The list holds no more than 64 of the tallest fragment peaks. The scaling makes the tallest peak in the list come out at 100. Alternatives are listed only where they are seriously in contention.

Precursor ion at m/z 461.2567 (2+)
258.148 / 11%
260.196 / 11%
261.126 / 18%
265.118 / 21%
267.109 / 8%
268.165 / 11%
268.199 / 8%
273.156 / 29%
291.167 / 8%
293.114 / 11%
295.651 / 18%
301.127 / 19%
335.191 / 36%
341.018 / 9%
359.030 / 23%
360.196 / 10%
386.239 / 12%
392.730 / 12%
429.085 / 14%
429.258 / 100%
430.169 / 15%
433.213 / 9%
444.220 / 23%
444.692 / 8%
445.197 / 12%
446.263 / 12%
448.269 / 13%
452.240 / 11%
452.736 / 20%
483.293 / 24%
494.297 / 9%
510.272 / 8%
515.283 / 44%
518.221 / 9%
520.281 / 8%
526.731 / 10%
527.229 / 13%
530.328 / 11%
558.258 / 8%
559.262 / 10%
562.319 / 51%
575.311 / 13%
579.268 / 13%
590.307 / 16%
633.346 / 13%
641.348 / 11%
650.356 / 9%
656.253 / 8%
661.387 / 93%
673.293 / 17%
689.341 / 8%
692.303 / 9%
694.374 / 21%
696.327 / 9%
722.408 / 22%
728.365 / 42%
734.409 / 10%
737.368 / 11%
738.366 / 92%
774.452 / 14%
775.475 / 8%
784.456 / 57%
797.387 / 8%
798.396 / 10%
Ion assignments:
| m/z | ion |
|---|---|
| 335.19 | y3 |
| 562.32 | y5 |
| 661.39 | y6 |
| 261.13 | b2 |
| 360.20 | b3 |
| 429.26 | parent-CH4SO++ |
Likeliest peptide: M[+15.9949]IVNITSK
Confidence in the match: 98%
Formula: C39H72N10O13S; Monoisotopic mass: 920.5001 Da; Precursor error: -1.4 ppm; Share of listed intensity explained: 25%; Backbone bonds with an ion: 3 of 7; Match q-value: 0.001; Measured neutral mass: 920.499 Da; Order not fixed by the main ion series: M1-I2, N4-I5, T6-K8

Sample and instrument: Proteolysis was carried out with trypsin. Fragment spectra were generated by HCD and measured on Orbitrap Exploris 480.